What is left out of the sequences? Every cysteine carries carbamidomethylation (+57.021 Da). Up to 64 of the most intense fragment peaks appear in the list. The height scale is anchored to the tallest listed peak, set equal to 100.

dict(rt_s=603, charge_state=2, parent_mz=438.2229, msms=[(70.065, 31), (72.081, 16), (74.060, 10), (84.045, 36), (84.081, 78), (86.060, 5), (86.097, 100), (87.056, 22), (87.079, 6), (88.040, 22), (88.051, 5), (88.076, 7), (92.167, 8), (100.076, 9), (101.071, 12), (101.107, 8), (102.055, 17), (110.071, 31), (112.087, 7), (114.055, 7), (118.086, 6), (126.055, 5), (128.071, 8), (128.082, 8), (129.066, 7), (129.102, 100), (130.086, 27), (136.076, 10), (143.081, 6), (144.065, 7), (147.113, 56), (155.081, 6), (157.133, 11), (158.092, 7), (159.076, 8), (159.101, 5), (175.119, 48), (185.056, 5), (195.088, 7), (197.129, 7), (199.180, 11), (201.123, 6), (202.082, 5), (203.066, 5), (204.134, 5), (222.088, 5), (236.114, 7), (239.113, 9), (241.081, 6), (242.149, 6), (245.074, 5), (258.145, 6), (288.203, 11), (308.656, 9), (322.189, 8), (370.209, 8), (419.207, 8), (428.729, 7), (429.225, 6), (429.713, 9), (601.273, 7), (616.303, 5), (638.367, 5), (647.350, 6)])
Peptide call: QICEGIR, probability 45%
Peak identities: 175.119 y1, 288.203 y2, 242.149 b2, 158.092 y1-NH3, 101.071 a1, 429.225 parent-H2O^2, 429.713 parent-NH3^2, 84.045 E-H2O immonium, 86.097 L/I immonium, 102.055 E immonium, 112.087 R-NH3 immonium

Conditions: Organism(s): Mus musculus. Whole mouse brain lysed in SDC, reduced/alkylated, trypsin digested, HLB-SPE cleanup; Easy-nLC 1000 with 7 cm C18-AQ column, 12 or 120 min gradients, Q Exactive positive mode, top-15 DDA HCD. Sample conditions: material: brain tryptic digest; dose: 500 ng peptide injected. The sample was digested using trypsin. The fragmentation method was HCD, and the measurements were made on Q Exactive.